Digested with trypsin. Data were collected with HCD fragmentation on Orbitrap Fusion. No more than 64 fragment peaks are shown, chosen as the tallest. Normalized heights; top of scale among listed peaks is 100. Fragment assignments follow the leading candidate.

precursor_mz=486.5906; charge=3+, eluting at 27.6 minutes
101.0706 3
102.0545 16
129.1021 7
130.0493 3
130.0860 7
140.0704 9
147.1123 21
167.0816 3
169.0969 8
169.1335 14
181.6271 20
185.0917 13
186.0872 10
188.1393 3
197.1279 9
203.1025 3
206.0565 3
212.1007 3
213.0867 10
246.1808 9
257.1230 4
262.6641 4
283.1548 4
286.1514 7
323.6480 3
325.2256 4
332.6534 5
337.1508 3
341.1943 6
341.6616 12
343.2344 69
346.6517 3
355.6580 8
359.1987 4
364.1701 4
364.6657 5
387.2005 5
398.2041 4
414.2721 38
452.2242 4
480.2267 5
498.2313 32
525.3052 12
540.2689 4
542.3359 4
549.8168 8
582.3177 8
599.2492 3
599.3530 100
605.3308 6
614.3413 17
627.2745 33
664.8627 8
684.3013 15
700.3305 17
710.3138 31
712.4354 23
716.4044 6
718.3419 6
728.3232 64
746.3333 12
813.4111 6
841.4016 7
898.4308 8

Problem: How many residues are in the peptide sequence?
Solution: The peptide is 13 residues long.

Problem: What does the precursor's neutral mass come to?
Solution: Neutral mass: 1456.750 Da; formula: (m/z − 1.00728) × 3.

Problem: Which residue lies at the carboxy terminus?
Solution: Lysine, K.

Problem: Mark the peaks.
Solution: {"147.1123": "y1+", "246.1808": "y2+", "343.2344": "y3+", "414.2721": "y4+", "542.3359": "y5+", "599.3530": "y6+", "712.4354": "y7+", "549.8168": "y10++", "614.3413": "y11++", "664.8627": "y12++", "746.3333": "b6+", "129.1021": "y1-H2O+", "130.0860": "y1-NH3+", "325.2256": "y3-H2O+", "525.3052": "y5-NH3+", "605.3308": "y11-H2O++", "213.0867": "b2-H2O+", "498.2313": "b4-H2O+", "627.2745": "b5-H2O+", "728.3232": "b6-H2O+", "364.6657": "b6-H2O++", "841.4016": "b7-H2O+", "898.4308": "b8-H2O+", "102.0545": "a1+", "203.1025": "a2+", "718.3419": "a6+", "169.0969": "int AP", "169.1335": "int PV-CO", "186.0872": "int GQ", "197.1279": "int PV", "257.1230": "int GQA", "286.1514": "int ER", "387.2005": "int TER", "101.0706": "imm Q"}

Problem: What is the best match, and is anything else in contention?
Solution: ETERETLGQAPVK
Probability: 99%
Next best: none in contention

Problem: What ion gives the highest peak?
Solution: mz=599.3530; ion=y6+; description=the last 6 residues (GQAPVK), charge 1+